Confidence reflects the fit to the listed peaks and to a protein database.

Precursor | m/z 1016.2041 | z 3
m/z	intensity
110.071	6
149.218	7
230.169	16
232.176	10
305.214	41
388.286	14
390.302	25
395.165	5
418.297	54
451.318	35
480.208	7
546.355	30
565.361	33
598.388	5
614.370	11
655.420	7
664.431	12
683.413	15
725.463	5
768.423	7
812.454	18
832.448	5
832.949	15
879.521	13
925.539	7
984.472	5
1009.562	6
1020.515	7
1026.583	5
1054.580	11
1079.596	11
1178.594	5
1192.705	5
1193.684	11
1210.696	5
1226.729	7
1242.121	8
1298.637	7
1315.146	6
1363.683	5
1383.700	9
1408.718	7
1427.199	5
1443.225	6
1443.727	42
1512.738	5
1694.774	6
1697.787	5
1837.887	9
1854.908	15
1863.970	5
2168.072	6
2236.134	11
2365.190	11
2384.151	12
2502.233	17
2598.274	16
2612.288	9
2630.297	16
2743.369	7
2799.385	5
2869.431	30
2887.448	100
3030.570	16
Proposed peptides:
  [TMTpro]-IQHELEEAEERADIAESQVNK[TMTpro]	about even, 50%
  [TMTpro]-LQHELEEAEERADIAESQVNK[TMTpro]	about even, 50%
The I/L forms fit the peaks equally well.
Precursor neutral mass: 3045.590 Da
Assigned peaks (best match):
110.071	6	Imm-H
149.218	7	unassigned
230.169	16	unassigned
232.176	10	unassigned
305.214	41	tag ion
388.286	14	unassigned
390.302	25	a1
395.165	5	internal-QHE
418.297	54	b1
451.318	35	y1
480.208	7	unassigned
546.355	30	b2
565.361	33	y2
598.388	5	unassigned
614.370	11	unassigned
655.420	7	a3
664.431	12	y3
683.413	15	b3
725.463	5	unassigned
768.423	7	unassigned
812.454	18	b4
832.448	5	y12²⁺
832.949	15	unassigned
879.521	13	y5
925.539	7	b5
984.472	5	unassigned
1009.562	6	unassigned
1020.515	7	unassigned
1026.583	5	a6
1054.580	11	b6
1079.596	11	y7
1178.594	5	unassigned
1192.705	5	unassigned
1193.684	11	unassigned
1210.696	5	unassigned
1226.729	7	unassigned
1242.121	8	y19-H2O²⁺
1298.637	7	b20²⁺
1315.146	6	y20²⁺
1363.683	5	unassigned
1383.700	9	b9
1408.718	7	unassigned
1427.199	5	unassigned
1443.225	6	unassigned
1443.727	42	unassigned
1512.738	5	b10
1694.774	6	unassigned
1697.787	5	unassigned
1837.887	9	b13-NH3
1854.908	15	b13
1863.970	5	y14
2168.072	6	b16
2236.134	11	unassigned
2365.190	11	unassigned
2384.151	12	unassigned
2502.233	17	unassigned
2598.274	16	unassigned
2612.288	9	y20-NH3
2630.297	16	unassigned
2743.369	7	unassigned
2799.385	5	unassigned
2869.431	30	unassigned
2887.448	100	unassigned
3030.570	16	unassigned

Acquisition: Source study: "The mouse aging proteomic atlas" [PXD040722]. Source species: Mus musculus. Sample details: strain: C57BL/6J; genotype: wild type; mixed in run: ages 6, 15, 24 and 30 months. The peptides come from proteins digested with trypsin. Acquisition instrument: Orbitrap Fusion Lumos.